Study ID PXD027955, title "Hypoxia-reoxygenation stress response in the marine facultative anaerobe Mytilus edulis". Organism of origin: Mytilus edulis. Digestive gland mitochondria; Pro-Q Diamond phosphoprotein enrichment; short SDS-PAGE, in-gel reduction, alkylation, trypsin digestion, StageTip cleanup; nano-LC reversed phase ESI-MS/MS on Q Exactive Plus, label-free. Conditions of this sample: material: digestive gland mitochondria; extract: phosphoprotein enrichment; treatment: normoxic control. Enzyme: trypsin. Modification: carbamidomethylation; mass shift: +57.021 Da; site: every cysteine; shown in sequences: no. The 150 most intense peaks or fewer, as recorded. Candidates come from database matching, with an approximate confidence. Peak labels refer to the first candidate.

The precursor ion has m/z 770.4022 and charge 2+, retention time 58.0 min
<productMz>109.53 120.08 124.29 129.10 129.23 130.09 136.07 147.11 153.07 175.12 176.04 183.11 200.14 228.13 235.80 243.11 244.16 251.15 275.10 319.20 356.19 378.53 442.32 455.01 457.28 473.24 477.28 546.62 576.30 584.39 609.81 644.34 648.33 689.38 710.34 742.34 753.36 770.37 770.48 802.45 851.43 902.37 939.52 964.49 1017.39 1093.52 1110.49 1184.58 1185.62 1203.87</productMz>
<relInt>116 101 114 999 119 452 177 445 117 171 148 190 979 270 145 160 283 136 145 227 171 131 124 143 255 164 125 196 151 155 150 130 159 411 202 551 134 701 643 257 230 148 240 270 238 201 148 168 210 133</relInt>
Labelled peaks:
129.10: y(1)-H2O
130.09: y(1)-NH3
147.11: y(1)
200.14: a(2)
228.13: b(2)
319.20: y(3)
356.19: b(3)
576.30: y(5)
648.33: y(11)-NH3++
689.38: y(6)
802.45: y(7)
851.43: b(7)
939.52: y(8)
964.49: b(8)
1093.52: b(9)
1184.58: y(10)
Candidate: NLQNMHLIEQTAK
Posterior probability: 0.99
Error: +1.5 ppm
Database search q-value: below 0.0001
Order taken from the database: N1-L2, N4-M5, T11-A12